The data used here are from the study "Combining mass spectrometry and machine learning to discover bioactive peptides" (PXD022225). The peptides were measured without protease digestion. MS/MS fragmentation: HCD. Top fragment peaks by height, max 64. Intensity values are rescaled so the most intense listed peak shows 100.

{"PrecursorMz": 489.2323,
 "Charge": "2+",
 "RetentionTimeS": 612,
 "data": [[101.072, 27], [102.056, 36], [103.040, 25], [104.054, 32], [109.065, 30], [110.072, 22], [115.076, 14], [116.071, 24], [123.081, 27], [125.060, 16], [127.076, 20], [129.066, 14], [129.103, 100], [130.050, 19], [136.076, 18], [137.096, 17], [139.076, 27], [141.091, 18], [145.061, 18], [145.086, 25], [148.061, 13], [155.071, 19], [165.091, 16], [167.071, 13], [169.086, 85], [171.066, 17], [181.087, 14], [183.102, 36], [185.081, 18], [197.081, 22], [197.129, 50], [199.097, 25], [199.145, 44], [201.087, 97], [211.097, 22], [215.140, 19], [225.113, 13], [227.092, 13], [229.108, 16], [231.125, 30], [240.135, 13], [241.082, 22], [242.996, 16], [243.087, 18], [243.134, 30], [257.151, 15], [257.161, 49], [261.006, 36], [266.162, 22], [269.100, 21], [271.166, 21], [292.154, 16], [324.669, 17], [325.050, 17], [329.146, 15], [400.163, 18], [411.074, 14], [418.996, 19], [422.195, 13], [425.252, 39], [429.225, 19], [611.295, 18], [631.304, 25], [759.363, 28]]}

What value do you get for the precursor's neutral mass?
976.450 Da, where the mass equals 2 times (m/z − 1.00728).

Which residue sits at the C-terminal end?
Residue: alanine (A).

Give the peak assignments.
266.162: b2, 429.225: b3, 631.304: b5, 759.363: b6, 201.087: y2-H2O, 329.146: y3-H2O, 101.072: immonium Q, 102.056: immonium E, 104.054: immonium M, 110.072: immonium H, 136.076: immonium Y

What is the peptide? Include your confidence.
KHYAMQEA [high]